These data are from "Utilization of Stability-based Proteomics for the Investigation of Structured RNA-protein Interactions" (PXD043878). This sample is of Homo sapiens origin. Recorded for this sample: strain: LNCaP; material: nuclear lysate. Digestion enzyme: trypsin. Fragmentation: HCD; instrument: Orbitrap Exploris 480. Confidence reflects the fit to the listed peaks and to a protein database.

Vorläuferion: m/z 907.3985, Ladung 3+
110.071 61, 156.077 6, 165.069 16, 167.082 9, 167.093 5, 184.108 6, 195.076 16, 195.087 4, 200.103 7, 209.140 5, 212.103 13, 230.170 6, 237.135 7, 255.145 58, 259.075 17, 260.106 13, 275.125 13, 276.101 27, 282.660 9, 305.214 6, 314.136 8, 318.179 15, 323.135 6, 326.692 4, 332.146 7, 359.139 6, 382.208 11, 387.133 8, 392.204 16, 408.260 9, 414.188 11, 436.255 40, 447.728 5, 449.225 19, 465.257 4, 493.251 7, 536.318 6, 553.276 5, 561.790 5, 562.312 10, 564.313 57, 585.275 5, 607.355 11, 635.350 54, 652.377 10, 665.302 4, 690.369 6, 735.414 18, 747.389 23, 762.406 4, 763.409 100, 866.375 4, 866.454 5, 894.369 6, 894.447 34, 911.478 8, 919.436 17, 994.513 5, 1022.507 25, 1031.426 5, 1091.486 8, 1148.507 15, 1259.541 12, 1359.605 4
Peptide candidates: {"[TMTpro]-MQAQMQM[Oxidation]QM[Oxidation]QGGDGDGGALGHHV": 0.99}
PTMs: a TMTpro tag on the N-terminus, oxidation on M7 and oxidation on M9
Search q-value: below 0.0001
From protein: Septin-2 (SEPTIN2, Q15019)
Location: 339-361
Protein's organism: Homo sapiens
Observed mass: 2719.174 Da
Interpreted peaks: {"immonium H": 110.071, "internal GH-CO": 167.093, "internal GH": 195.087, "internal QA": 200.103, "y2-H2O": 237.135, "y2": 255.145, "internal QM": 260.106, "internal HH": 275.125, "internal QM[Oxidation]": 276.101, "tag ion": 305.214, "internal GHH": 332.146, "y3": 392.204, "a1": 408.260, "b1": 436.255, "y4": 449.225, "a2": 536.318, "y5": 562.312, "b2": 564.313, "a3": 607.355, "b3": 635.350, "y7": 690.369, "a4": 735.414, "y8": 747.389, "b4": 763.409, "a5": 866.454, "b5": 894.447, "y10": 919.436, "a6": 994.513, "b6": 1022.507, "y12": 1091.486, "y13": 1148.507, "y14-NH3": 1259.541, "y15-CH4SO": 1359.605}